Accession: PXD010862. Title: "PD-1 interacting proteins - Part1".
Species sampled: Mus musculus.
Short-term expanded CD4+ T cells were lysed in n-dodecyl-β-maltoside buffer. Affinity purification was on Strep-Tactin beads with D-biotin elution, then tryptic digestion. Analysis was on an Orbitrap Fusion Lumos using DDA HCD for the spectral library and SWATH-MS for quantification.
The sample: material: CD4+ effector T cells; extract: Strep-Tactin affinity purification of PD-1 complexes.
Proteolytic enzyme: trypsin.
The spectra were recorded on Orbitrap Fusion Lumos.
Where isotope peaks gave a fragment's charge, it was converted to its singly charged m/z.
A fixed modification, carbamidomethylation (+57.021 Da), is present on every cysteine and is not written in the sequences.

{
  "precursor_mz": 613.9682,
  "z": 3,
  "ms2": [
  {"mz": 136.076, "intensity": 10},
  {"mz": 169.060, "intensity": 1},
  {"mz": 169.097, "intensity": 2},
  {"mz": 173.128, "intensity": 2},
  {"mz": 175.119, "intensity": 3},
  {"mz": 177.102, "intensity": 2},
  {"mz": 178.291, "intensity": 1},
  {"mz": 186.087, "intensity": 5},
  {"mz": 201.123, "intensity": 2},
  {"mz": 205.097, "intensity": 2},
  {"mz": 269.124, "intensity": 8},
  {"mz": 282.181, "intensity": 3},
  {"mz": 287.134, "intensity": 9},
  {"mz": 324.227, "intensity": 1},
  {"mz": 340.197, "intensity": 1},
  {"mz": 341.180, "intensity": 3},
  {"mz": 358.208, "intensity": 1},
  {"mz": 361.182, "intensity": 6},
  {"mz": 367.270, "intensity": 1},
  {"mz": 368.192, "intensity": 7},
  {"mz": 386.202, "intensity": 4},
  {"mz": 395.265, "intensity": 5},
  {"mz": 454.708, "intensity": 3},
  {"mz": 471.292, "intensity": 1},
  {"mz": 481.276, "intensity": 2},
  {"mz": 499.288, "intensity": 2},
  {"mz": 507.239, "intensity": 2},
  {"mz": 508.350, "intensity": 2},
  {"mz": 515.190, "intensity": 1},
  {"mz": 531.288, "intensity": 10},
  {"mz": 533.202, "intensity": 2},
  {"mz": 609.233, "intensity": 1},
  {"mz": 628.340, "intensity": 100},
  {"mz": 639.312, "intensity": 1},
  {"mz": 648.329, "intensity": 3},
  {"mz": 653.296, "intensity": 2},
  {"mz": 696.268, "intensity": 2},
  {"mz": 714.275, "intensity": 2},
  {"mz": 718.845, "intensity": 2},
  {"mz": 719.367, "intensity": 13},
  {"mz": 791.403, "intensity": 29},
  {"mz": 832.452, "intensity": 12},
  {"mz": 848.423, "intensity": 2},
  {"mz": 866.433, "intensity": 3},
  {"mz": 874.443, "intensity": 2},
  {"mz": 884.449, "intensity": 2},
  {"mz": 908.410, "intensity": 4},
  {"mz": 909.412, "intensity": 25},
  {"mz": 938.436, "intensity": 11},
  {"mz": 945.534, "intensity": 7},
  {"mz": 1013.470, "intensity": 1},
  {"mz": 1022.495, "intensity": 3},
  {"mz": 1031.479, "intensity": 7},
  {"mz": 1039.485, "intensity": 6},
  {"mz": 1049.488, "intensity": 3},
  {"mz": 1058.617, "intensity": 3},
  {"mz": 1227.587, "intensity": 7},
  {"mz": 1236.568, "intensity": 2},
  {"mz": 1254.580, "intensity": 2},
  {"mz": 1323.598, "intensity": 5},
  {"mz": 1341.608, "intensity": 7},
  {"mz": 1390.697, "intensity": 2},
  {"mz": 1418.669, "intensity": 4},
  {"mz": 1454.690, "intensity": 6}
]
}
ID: ANTVLSGGTTM[+15.9949]YPGIADR
Probability correct: 50%
Runners-up: ANTVLSGGTTM[+15.9949]YPGLADR (50%)
Precursor neutral mass: 1838.883 Da
What each peak is under the best match: 136.076 is immonium Y; 169.060 is b2-NH3; 173.128 is int(TV-CO); 175.119 is y1; 186.087 is b2; 201.123 is int(TV); 269.124 is b3-H2O; 287.134 is b3; 358.208 is a4; 361.182 is y3; 368.192 is b4-H2O; 386.202 is b4; 471.292 is a5; 481.276 is b5-H2O; 499.288 is b5; 531.288 is y5; 628.340 is y6; 718.845 is y14-H2O++; 791.403 is y7; 874.443 is y8-CH4SO; 884.449 is b10-H2O; 938.436 is y8; 1031.479 is b11-H2O; 1039.485 is y9; 1049.488 is b11; 1236.568 is y12-H2O; 1254.580 is y12; 1323.598 is y13-H2O; 1341.608 is y13; 1390.697 is y14-CH4SO; 1454.690 is y14